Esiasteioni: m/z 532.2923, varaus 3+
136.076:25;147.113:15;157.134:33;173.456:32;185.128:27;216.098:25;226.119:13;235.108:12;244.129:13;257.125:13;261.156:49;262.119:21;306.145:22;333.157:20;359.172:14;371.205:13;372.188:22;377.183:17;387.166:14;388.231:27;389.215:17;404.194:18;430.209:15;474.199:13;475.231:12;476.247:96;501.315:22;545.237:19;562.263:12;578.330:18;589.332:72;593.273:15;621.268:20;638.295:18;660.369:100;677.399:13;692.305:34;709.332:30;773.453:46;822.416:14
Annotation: y1 +K (147.113), y2 +N (261.156), y3 +Q (389.215), y4 +S (476.247), y5 +L (589.332), y6 +A (660.369), y7 +L (773.453), b2 +FN (262.119), b3 +A (333.157), b4 +A (404.194), b6 +YA (638.295), b7 +A (709.332), b8 +I (822.416), y2-NH3 (244.129), y3-H2O (371.205), y3-NH3 (372.188), b4-NH3 (387.166), b6-NH3 (621.268), b7-NH3 (692.305), internal-AI-CO (157.134), internal-AI (185.128), internal-SQ (216.098), internal-AY (235.108), internal-NAA (257.125), internal-AAY (306.145), internal-AAYA (377.183), imm. Y (136.076)
Call: FNAAYAAILALSQNK [high]
Modifications: none | Molecular formula: C73H115N19O21 | Theoretical neutral mass: 1593.8515 Da | Mass error: +2.2 ppm | Share of listed intensity explained: 78% | Bond coverage: 12 of 14 | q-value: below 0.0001 | Measured neutral mass: 1593.855 Da
Probable co-eluting peptide: VVLHEVLTAELAAAR [z=3] - y4 (388.231), y5 (501.315), b5 (578.330), b6 (677.399)

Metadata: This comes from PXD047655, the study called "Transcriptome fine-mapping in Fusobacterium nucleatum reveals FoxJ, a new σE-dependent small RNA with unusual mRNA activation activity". The sample originates from Fusobacterium nucleatum subsp. nucleatum ATCC 23726. Sample conditions: strain: ATCC 23726; material: cells; genome: NZ_CP028109.1. Digestion enzyme: trypsin. Setup: Orbitrap Fusion, HCD.